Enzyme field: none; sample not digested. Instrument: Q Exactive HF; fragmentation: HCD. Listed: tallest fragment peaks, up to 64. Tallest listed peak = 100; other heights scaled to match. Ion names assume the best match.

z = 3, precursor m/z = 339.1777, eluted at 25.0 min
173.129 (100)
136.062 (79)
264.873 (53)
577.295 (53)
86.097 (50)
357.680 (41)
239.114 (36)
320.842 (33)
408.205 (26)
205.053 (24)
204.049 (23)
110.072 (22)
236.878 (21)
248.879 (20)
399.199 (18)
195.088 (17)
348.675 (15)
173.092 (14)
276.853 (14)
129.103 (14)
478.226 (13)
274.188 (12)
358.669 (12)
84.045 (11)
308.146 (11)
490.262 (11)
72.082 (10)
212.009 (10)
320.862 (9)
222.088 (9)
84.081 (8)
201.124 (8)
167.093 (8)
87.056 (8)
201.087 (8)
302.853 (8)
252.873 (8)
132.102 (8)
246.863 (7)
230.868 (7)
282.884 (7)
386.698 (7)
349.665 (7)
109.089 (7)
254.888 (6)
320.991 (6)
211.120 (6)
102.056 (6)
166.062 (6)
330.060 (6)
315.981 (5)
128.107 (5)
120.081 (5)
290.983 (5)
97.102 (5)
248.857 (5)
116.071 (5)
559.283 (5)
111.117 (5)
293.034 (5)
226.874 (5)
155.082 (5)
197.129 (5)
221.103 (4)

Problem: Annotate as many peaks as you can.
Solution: 173.129 is a2, 577.295 is y5, 86.097 is Imm-L/I, 357.680 is y6(2+), 408.205 is y7(2+), 110.072 is Imm-H, 399.199 is y7-H2O(2+), 348.675 is y6-H2O(2+), 274.188 is y2, 490.262 is y4, 72.082 is Imm-V, 201.124 is b2, 559.283 is y5-H2O

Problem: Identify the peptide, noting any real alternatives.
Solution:
#1 SLTHSTDRV (confident)

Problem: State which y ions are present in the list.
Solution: y2, y4, y5, y6 and y7.